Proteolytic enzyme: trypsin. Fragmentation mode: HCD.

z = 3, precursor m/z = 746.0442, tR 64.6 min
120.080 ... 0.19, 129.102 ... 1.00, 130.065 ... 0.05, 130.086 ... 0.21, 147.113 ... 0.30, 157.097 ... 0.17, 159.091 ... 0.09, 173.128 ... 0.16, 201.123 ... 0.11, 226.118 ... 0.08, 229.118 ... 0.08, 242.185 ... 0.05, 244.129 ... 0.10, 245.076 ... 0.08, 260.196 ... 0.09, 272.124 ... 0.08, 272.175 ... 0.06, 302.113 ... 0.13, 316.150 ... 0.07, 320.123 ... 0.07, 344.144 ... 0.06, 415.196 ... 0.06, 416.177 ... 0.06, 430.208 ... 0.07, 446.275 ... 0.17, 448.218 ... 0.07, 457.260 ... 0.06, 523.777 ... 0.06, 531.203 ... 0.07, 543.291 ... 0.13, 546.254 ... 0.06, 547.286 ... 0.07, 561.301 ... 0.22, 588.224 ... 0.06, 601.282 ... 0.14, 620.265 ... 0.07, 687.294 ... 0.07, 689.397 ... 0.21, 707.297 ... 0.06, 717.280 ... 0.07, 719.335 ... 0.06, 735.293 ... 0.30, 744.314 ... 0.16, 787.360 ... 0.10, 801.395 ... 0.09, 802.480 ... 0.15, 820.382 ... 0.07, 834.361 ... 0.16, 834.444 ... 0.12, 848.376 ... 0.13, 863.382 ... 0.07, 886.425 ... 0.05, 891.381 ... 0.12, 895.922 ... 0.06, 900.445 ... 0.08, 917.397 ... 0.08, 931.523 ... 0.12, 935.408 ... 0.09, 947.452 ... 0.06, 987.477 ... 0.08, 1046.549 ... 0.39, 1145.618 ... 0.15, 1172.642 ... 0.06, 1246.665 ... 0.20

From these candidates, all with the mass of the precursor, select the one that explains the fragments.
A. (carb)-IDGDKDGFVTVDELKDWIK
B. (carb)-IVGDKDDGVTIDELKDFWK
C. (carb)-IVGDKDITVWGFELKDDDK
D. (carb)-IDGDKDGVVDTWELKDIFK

A - (carb)-IDGDKDGFVTVDELKDWIK. Series b and y, matched ions: 18 for A, 2 for B, 2 for C and 6 for D.

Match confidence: 99%
Peak assignments:
m/z 147.11: y1
m/z 260.20: y2
m/z 446.28: y3
m/z 561.30: y4
m/z 689.40: y5
m/z 802.48: y6
m/z 931.52: y7
m/z 1046.55: y8
m/z 523.78: y8++
m/z 1145.62: y9
m/z 1246.67: y10
m/z 157.10: b1
m/z 272.12: b2
m/z 687.29: b6
m/z 744.31: b7
m/z 891.38: b8
m/z 546.25: b10++
m/z 895.92: b16++
m/z 130.09: y1-NH3
m/z 242.19: y2-H2O
m/z 543.29: y4-H2O
m/z 457.26: y7-H2O++
m/z 129.10: a1
m/z 244.13: a2
m/z 863.38: a8
m/z 173.13: VT-CO internal
m/z 201.12: VT internal
m/z 245.08: DE internal
m/z 302.11: DW internal
m/z 316.15: TVD internal
m/z 320.12: DGF internal
m/z 344.14: VDE internal
m/z 415.20: DWI internal
m/z 416.18: DGDK internal
m/z 430.21: KDW internal
m/z 448.22: KDGF internal
m/z 120.08: imm. F
m/z 159.09: imm. W